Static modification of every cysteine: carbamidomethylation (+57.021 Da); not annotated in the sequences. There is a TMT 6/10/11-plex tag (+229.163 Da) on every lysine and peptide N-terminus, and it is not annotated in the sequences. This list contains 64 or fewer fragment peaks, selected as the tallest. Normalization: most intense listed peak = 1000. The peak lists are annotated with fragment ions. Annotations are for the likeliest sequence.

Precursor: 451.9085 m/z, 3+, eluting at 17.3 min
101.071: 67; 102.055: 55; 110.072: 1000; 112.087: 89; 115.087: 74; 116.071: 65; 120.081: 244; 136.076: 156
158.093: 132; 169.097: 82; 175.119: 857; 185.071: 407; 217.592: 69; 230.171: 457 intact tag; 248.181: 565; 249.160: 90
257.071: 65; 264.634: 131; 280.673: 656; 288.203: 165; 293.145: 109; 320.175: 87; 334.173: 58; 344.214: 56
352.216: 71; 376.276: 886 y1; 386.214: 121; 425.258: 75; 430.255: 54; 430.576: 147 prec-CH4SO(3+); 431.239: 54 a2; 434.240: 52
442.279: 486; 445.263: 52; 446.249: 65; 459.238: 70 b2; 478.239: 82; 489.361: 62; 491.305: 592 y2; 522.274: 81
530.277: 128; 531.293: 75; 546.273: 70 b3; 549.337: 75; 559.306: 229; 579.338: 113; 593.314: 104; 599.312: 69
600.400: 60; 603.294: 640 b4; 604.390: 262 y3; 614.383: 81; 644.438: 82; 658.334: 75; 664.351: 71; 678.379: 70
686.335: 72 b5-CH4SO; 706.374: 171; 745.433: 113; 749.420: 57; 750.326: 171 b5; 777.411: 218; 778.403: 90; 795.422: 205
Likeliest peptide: DNSGM(ox)IDK [98%]
Formula: C50[13C]8H98N12[15N]2O20S; Monoisotopic mass: 1352.7012 Da; Precursor mass error: +1.9 ppm; Intensity explained: 29%; Bond coverage: 6 of 7; Measured neutral mass: 1352.704 Da

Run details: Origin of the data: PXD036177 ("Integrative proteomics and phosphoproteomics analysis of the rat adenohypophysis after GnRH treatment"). The biological material was derived from Rattus norvegicus. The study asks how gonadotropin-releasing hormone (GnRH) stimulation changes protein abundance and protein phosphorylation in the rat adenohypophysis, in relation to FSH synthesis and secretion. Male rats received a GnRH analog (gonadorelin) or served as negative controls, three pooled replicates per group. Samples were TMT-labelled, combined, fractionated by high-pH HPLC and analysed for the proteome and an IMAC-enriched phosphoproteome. Experimental condition: material: adenohypophysis; multiplexed conditions: negative control and GnRH (gonadorelin) treated. enzyme=trypsin. Precursors were fragmented using HCD; instrument: Q Exactive HF.